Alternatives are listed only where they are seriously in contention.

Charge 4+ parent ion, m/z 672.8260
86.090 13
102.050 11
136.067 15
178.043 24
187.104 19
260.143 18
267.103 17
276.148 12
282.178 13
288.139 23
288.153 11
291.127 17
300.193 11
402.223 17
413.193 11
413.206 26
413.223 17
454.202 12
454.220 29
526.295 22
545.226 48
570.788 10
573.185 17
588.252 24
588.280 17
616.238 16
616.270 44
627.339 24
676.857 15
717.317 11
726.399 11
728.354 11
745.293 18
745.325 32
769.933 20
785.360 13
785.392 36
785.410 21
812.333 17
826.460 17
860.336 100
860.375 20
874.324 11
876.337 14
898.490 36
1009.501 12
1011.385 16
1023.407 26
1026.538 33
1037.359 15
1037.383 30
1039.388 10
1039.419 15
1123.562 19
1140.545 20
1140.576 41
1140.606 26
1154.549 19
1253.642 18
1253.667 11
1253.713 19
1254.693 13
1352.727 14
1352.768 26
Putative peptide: DQAKWRLQGAVDMDTLEPVDASSR
ID confidence: about even, 60%
Next best: none found
Ions assigned:
86.090 13 n/a
102.050 11 n/a
136.067 15 n/a
178.043 24 n/a
187.104 19 n/a
260.143 18 n/a
267.103 17 n/a
276.148 12 n/a
282.178 13 n/a
288.139 23 n/a
288.153 11 n/a
291.127 17 n/a
300.193 11 n/a
402.223 17 n/a
413.193 11 n/a
413.206 26 n/a
413.223 17 n/a
454.202 12 n/a
454.220 29 n/a
526.295 22 n/a
545.226 48 n/a
570.788 10 n/a
573.185 17 n/a
588.252 24 n/a
588.280 17 n/a
616.238 16 n/a
616.270 44 n/a
627.339 24 b11^2+
676.857 15 n/a
717.317 11 n/a
726.399 11 n/a
728.354 11 n/a
745.293 18 n/a
745.325 32 n/a
769.933 20 n/a
785.360 13 n/a
785.392 36 n/a
785.410 21 b6
812.333 17 n/a
826.460 17 n/a
860.336 100 n/a
860.375 20 n/a
874.324 11 n/a
876.337 14 n/a
898.490 36 b7
1009.501 12 n/a
1011.385 16 n/a
1023.407 26 n/a
1026.538 33 b8
1037.359 15 n/a
1037.383 30 n/a
1039.388 10 n/a
1039.419 15 n/a
1123.562 19 y20^2+
1140.545 20 n/a
1140.576 41 n/a
1140.606 26 n/a
1154.549 19 n/a
1253.642 18 n/a
1253.667 11 b11
1253.713 19 n/a
1254.693 13 n/a
1352.727 14 n/a
1352.768 26 n/a

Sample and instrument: Material from Homo sapiens was analysed. Recorded for this sample: strain: 201B7 induced pluripotent stem cell line (passage 32); material: cell lysate tryptic digest. The peptides come from proteins digested with trypsin. Instrument = TripleTOF 5600.